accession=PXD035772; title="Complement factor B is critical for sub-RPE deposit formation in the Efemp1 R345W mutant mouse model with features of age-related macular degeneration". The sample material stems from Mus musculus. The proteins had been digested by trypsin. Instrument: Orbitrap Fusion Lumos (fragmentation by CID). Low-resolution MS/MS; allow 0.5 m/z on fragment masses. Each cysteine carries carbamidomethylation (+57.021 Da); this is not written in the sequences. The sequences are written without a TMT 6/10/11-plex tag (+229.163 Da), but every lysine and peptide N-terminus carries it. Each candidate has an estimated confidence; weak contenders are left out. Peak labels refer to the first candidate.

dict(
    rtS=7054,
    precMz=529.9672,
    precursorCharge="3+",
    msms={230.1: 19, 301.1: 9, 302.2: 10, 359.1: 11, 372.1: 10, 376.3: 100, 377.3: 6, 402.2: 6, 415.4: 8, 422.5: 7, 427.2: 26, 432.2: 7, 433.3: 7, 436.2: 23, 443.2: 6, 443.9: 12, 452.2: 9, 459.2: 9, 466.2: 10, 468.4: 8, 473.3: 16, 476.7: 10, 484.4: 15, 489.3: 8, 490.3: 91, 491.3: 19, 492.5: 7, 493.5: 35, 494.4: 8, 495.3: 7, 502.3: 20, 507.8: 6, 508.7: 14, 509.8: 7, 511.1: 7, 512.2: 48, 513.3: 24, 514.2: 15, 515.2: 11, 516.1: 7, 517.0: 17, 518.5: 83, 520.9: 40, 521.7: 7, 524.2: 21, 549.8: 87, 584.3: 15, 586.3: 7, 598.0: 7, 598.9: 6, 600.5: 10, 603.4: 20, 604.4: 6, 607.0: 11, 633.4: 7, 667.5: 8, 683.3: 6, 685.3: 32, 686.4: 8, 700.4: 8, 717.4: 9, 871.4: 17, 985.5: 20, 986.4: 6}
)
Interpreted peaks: {"y1+": 376.3, "y2+": 490.3, "b8++": 549.8, "b7++": 493.5, "b5+": 685.3, "b6-H2O++": 427.2, "b6++": 436.2, "p-H2O+++": 524.2, "b7+": 985.5, "y3+": 603.4, "y2+ 13C": 491.3, "b6+": 871.4, "y2-NH3+": 473.3, "b7-H2O++": 484.4, "b4+": 584.3, "y1-NH3+ or y4++": 359.1, "b9++": 607.0, "y3++": 302.2, "y4+": 717.4, "y5++": 452.2, "y4-NH3+": 700.4, "b5+ 13C": 686.4, "y3-NH3+": 586.3, "y3+ 13C": 604.4, "y1+ 13C": 377.3, "b7+ 13C": 986.4}
Peptide matches:
1) GPEATWNLNK, very strong
Mods: only the fixed ones
Calculated monoisotopic mass: 1586.8822 Da
Mass error: -1.6 ppm
Backbone bonds with an ion: 6 of 9
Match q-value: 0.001
From protein: Lysosome-associated membrane glycoprotein 5 (Lamp5, Q9D387)
Order not shown by the fragments: G1-A4